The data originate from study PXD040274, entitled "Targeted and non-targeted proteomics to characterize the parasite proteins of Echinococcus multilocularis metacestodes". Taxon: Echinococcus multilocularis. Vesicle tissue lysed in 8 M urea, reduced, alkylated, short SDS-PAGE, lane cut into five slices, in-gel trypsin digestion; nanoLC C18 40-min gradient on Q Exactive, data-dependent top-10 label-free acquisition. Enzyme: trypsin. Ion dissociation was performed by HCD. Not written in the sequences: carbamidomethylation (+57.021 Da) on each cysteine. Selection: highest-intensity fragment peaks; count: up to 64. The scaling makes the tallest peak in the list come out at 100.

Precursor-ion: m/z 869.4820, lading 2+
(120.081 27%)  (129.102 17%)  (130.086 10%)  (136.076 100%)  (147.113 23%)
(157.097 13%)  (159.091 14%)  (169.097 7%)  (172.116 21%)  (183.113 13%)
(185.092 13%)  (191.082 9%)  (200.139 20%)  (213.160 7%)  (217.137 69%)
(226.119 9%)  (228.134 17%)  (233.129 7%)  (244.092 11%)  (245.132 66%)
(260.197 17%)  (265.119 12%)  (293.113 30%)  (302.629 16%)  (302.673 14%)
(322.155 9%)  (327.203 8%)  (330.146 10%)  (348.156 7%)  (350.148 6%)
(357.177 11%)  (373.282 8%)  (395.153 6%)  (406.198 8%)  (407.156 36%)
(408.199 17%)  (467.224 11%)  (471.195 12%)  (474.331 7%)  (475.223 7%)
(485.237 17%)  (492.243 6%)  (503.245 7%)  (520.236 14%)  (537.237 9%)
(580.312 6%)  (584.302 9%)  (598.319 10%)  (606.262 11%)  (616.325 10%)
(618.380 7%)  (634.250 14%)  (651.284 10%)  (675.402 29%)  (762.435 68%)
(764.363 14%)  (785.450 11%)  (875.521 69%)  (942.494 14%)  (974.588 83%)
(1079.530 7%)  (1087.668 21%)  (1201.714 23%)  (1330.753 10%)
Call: MLYENIVLSGGSTLLK, 0.90
Modifications: none
Mass error: +6.4 ppm
Matched intensity: 72%
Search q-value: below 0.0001
Protein's organism: Echinococcus multilocularis
Measured neutral mass: 1736.949 Da
Order not fixed by the main ion series: M1-L2, G11-S12
Fragment annotation: y1-H2O 129.102 | y1-NH3 130.086 | imm. Y 136.076 | y1 147.113 | internal NI-CO 200.139 | internal IV 213.160 | a2 217.137 | internal NI 228.134 | internal EN 244.092 | b2 245.132 | y2 260.197 | internal YE-CO 265.119 | internal YE 293.113 | internal NIV 327.203 | internal ENI 357.177 | y3 373.282 | internal LYE 406.198 | internal YEN 407.156 | b3 408.199 | y4 474.331 | internal LYEN 520.236 | b4 537.237 | y6 618.380 | b5-NH3 634.250 | b5 651.284 | y7 675.402 | y8 762.435 | b6 764.363 | y9 875.521 | y10 974.588 | y11 1087.668 | y12 1201.714 | y13 1330.753